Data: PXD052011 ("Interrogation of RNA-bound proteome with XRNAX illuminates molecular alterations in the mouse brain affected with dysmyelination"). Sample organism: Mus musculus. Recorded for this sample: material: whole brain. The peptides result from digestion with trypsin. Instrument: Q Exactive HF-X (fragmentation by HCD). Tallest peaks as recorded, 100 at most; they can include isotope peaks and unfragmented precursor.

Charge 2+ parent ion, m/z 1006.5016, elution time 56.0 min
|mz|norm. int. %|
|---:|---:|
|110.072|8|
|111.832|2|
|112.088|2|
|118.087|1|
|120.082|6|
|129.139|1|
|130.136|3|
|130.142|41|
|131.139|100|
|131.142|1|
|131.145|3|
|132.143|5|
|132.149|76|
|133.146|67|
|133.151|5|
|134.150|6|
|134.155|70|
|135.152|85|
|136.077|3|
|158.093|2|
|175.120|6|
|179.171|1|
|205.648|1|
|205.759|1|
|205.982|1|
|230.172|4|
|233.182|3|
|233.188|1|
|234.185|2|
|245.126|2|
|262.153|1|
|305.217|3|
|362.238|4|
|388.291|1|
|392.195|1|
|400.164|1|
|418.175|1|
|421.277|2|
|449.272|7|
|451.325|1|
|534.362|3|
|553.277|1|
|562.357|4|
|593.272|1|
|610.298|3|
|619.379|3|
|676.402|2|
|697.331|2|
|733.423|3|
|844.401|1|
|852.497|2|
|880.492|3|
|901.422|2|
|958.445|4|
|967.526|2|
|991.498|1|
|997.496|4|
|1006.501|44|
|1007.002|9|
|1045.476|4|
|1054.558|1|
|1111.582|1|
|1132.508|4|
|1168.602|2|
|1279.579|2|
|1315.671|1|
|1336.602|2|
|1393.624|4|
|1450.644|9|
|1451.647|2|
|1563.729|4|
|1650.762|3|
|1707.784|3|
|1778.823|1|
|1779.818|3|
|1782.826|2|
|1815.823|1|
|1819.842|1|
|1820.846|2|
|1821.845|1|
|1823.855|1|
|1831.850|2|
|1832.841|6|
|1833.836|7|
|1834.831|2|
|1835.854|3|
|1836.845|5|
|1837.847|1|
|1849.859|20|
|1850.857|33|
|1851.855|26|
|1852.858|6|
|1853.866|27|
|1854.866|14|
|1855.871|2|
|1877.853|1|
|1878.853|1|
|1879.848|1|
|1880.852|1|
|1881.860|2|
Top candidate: [+304.2071]-GSLGGGFSSGGFSGGSFSR (high)
Formula: C81[13C]7H131N23[15N]2O29
Precursor error: +8.3 ppm
Bonds covered: 16 of 18
Protein match: Keratin, type I cytoskeletal 10 (KRT10, P13645)
Protein's organism: Homo sapiens
Residues the ladder does not order: G15-F17
Ion assignments: 131.139: reporter | 135.152: reporter | 132.149: reporter | 134.155: reporter | 133.146: reporter | 1006.501: p++ | 130.142: reporter | 1450.644: y16 | 1007.002: p++ 13C | 449.272: b2 | 134.150: reporter | 120.082: imm. F | 175.120: y1 | 133.151: reporter | 132.143: reporter | 562.357: b3 | 1132.508: y12 | 997.496: p-H2O++ | 1393.624: y15 | 958.445: y10 | 1563.729: y17 | 1045.476: y11 | 362.238: b1 | 130.136: reporter | 1650.762: y18 | 733.423: b6 | 880.492: b7 | 610.298: y6 | 305.217: intact tag | 131.145: reporter | 534.362: a3 | 619.379: b4 | 697.331: y7 | 1336.602: y14 | 1168.602: b11 | 901.422: y9 | 1451.647: y16 13C | 967.526: b8 | 421.277: a2 | 676.402: b5 | 852.497: a7 | 1279.579: y13 | 245.126: y2-NH3 | 112.088: imm. R-NH3 | 158.093: y1-NH3 | 129.139: reporter | 1315.671: b12 | 844.401: y8 | 553.277: y5 | 131.142: reporter | 392.195: y3-NH3 | 1054.558: b9 | 262.153: y2 | 593.272: y6-NH3 | 1111.582: b10